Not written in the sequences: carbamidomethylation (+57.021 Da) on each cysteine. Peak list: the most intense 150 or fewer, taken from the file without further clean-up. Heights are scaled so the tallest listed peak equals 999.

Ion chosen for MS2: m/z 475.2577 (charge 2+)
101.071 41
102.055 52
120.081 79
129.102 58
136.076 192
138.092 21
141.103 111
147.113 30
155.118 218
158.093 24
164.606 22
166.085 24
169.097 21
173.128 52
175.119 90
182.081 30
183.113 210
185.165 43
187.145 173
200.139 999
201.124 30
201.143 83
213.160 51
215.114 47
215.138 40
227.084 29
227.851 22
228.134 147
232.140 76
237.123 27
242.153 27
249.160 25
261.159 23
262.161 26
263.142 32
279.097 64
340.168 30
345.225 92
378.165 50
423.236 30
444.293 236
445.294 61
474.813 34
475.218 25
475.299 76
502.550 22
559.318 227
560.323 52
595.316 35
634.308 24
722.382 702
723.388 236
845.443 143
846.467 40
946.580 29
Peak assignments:
- 136.076: Imm-Y
- 158.093: y1-NH3
- 175.119: y1
- 185.165: int(VI-CO)
- 200.139: a2
- 201.143: a2 13C
- 213.160: int(VI)
- 215.114: y2-NH3
- 228.134: b2
- 232.140: y2
- 279.097: int(YD)
- 345.225: y3
- 378.165: int(YDV)
- 444.293: y4
- 445.294: y4 13C
- 559.318: y5
- 560.323: y5 13C
- 722.382: y6
- 723.388: y6 13C
Rank 1: NIYDVIGR
How sure: firm, 99%
Monoisotopic mass: 948.5029 Da | Mass error: -2.1 ppm | Bond coverage: 6 of 7 | Specificity: one end was not made by the enzyme

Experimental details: Proteins were cut into peptides with trypsin. The mass spectrometer used was Q Exactive HF, with HCD as the fragmentation method.